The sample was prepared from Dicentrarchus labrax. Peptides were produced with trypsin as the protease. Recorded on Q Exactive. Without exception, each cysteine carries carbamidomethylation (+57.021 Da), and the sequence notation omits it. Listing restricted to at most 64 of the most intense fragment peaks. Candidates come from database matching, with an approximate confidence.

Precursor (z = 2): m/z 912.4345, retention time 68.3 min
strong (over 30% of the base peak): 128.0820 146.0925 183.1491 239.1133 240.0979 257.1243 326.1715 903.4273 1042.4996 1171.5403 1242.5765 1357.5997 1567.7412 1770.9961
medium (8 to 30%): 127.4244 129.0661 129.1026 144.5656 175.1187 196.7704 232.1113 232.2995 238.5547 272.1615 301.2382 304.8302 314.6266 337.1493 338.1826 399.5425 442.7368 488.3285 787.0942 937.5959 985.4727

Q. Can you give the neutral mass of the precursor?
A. Evaluating 2 × (m/z − 1.00728) gives 1822.854 Da.

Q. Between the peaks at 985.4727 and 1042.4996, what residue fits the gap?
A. With a residue mass of 57.0215, glycine (G) matches the gap of 57.0269.

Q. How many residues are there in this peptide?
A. 16 residues.

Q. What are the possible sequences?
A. QQPLN[+0.9840]AEGSTNTMLYR
Conf.: 0.99

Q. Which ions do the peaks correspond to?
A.
mz,ion
175.1187,y1
239.1133,b2-H2O
240.0979,b2-NH3
257.1243,b2
326.1715,internal-PLN[+0.9840]
337.1493,b3-NH3
338.1826,y2
903.4273,precursor-H2O²⁺
985.4727,y8
1042.4996,y9
1171.5403,y10
1357.5997,y12
1567.7412,y14

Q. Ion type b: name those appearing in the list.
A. b2.